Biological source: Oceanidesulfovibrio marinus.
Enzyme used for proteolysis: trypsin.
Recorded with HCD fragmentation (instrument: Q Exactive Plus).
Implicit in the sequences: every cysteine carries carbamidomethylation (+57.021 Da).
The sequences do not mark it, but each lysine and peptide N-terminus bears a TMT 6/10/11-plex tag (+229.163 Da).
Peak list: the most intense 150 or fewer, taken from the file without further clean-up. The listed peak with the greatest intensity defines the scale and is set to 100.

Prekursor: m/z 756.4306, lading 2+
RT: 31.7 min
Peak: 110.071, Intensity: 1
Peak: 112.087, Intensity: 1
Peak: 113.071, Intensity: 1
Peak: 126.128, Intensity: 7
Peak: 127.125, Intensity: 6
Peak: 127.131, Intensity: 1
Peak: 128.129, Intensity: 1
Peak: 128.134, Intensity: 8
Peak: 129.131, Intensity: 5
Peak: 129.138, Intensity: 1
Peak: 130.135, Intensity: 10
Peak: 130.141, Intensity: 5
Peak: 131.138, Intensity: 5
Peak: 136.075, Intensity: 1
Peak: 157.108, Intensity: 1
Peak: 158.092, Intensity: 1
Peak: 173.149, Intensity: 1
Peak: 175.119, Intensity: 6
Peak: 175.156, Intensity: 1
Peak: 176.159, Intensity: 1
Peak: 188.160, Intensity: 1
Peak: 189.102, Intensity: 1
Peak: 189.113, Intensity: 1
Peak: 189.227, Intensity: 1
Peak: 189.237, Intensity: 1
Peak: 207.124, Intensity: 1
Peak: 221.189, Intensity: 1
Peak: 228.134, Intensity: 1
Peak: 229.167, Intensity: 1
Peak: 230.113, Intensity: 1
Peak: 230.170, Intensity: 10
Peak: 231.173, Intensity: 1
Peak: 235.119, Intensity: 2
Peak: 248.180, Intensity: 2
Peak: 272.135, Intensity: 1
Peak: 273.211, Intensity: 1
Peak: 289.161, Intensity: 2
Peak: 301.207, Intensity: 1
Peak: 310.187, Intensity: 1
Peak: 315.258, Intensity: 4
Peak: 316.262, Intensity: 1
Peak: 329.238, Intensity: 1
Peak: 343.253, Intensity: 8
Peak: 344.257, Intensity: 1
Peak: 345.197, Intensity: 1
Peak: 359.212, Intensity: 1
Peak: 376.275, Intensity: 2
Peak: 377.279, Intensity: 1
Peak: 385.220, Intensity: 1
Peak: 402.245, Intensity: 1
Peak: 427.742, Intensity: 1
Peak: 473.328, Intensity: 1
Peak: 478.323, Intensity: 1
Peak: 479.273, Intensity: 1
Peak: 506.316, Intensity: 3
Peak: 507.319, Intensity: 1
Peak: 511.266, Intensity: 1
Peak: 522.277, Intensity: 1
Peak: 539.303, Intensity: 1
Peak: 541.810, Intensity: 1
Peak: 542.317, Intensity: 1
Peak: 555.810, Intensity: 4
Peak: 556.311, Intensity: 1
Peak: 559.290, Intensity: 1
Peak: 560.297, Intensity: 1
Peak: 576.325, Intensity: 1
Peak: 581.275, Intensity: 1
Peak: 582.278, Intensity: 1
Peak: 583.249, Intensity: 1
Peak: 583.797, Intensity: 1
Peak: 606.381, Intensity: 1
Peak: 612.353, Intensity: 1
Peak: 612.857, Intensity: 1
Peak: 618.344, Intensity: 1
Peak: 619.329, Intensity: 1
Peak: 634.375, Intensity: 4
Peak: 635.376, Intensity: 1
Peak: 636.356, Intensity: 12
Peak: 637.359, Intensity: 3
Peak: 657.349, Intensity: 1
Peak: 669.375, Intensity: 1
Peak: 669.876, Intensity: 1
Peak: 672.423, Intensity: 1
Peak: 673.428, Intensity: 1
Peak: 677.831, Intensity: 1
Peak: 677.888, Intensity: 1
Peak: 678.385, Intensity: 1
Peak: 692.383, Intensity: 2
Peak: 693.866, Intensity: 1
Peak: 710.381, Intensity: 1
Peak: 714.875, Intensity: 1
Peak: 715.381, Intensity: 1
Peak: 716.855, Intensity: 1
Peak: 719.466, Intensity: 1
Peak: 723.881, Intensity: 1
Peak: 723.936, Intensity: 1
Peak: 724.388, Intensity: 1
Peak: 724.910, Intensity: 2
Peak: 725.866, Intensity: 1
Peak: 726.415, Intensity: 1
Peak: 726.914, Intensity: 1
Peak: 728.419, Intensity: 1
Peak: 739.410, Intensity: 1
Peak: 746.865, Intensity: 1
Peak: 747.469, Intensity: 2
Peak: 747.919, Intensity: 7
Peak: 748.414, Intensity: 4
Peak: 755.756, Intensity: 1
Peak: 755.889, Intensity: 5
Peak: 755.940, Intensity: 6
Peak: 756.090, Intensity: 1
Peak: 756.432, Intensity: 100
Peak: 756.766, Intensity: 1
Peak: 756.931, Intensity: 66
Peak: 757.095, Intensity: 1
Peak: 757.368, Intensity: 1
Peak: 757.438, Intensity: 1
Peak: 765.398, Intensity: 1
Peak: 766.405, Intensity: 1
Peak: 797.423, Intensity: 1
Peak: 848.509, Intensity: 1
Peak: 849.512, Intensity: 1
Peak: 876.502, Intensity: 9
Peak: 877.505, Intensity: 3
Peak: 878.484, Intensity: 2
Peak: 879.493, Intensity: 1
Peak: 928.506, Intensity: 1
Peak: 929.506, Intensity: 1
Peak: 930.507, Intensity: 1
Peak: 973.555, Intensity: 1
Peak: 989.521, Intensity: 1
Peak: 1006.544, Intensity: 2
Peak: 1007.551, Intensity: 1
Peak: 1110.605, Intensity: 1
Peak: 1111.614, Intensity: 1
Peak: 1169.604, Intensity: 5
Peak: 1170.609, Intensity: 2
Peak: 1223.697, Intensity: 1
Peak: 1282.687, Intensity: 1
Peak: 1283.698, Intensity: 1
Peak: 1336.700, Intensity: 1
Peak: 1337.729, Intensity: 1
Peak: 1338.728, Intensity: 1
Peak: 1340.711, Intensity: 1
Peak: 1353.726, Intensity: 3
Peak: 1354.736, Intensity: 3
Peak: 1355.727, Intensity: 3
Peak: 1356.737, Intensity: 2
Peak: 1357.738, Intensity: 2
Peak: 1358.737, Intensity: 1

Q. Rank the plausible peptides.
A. LYQLEPHINR
Probability: 0.99
Not ruled out: nothing close

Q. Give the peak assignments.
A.
m/z 110.071: imm. H
m/z 112.087: imm. R-NH3
m/z 126.128: tag reporter
m/z 127.125: tag reporter
m/z 127.131: tag reporter
m/z 128.129: tag reporter
m/z 128.134: tag reporter
m/z 129.131: tag reporter
m/z 129.138: tag reporter
m/z 130.135: tag reporter
m/z 130.141: tag reporter
m/z 131.138: tag reporter
m/z 136.075: imm. Y
m/z 157.108: y1-H2O+
m/z 158.092: y1-NH3+
m/z 175.119: y1+
m/z 207.124: int(PH-CO)
m/z 228.134: int(IN)
m/z 230.170: whole tag
m/z 231.173: whole tag M+1
m/z 235.119: int(PH)
m/z 272.135: y2-NH3+
m/z 289.161: y2+
m/z 315.258: a1+
m/z 316.262: a1+ M+1
m/z 343.253: b1+
m/z 344.257: b1+ M+1
m/z 385.220: y3-NH3+
m/z 402.245: y3+
m/z 478.323: a2+
m/z 506.316: b2+
m/z 507.319: b2+ M+1
m/z 522.277: y4-NH3+
m/z 539.303: y4+
m/z 555.810: b7++
m/z 556.311: b7++ M+1
m/z 606.381: a3+
m/z 612.353: b8++
m/z 612.857: b8++ M+1
m/z 619.329: y5-NH3+
m/z 634.375: b3+
m/z 635.376: b3+ M+1
m/z 636.356: y5+
m/z 637.359: y5+ M+1
m/z 669.375: b9++
m/z 669.876: b9++ M+1
m/z 747.919: prec-NH3++
m/z 748.414: prec-NH3++ M+1
m/z 756.432: prec++
m/z 756.931: prec++ M+1
m/z 757.438: prec++ M+2
m/z 765.398: y6+
m/z 766.405: y6+ M+1
m/z 848.509: a5+
m/z 849.512: a5+ M+1
m/z 876.502: b5+
m/z 877.505: b5+ M+1
m/z 878.484: y7+
m/z 879.493: y7+ M+1
m/z 973.555: b6+
m/z 989.521: y8-NH3+
m/z 1006.544: y8+
m/z 1007.551: y8+ M+1
m/z 1110.605: b7+
m/z 1111.614: b7+ M+1
m/z 1169.604: y9+
m/z 1170.609: y9+ M+1
m/z 1223.697: b8+
m/z 1337.729: b9+
m/z 1338.728: b9+ M+1

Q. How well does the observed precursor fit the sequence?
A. Taking 756.4302 as the calculated m/z, the error equals +0.5 ppm.

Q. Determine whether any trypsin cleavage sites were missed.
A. None were missed.